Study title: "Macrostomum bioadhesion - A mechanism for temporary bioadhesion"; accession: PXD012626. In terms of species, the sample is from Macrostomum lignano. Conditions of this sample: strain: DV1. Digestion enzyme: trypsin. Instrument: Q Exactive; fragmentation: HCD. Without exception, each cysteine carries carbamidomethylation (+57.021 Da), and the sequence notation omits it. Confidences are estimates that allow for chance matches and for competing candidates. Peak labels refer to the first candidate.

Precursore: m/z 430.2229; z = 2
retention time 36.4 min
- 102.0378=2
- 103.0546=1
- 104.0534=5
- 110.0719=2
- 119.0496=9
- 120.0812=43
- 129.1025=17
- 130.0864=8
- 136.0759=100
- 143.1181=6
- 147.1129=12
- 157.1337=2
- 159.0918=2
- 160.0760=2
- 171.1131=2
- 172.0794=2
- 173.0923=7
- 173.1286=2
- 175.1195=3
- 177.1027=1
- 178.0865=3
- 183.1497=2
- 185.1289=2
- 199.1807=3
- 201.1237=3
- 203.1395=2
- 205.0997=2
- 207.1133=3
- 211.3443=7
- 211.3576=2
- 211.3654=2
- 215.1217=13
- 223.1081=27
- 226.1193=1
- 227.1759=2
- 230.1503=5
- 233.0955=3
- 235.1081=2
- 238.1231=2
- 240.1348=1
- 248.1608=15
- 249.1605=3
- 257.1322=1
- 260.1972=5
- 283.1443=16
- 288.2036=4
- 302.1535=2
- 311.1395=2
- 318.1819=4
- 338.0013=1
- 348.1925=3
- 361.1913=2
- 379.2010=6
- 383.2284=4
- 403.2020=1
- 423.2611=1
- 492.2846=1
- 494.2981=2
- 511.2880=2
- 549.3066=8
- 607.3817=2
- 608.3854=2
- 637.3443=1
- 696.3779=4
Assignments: y1 +K 147.1129, y2 +T 248.1608, y3 +M 379.2010, y4 +L 492.2846, y5 +G 549.3066, y6 +F 696.3779, b2 +YF 311.1395, y1-H2O 129.1025, y1-NH3 130.0864, y2-H2O 230.1503, y3-H2O 361.1913, a2 283.1443, int GL-CO 143.1181, int GL 171.1131, int MT-CO 205.0997, int MT 233.0955, int GLM 302.1535, int FGL 318.1819, int GLMT 403.2020, immonium M 104.0534, immonium F 120.0812, immonium Y 136.0759
Putative peptide: YFGLMTK
Confidence in the match: 0.99
Formula: C41H62N8O10S | Precursor error: +0.3 ppm | Bonds covered: 6 of 6 | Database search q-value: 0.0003 | Measured neutral mass: 858.431 Da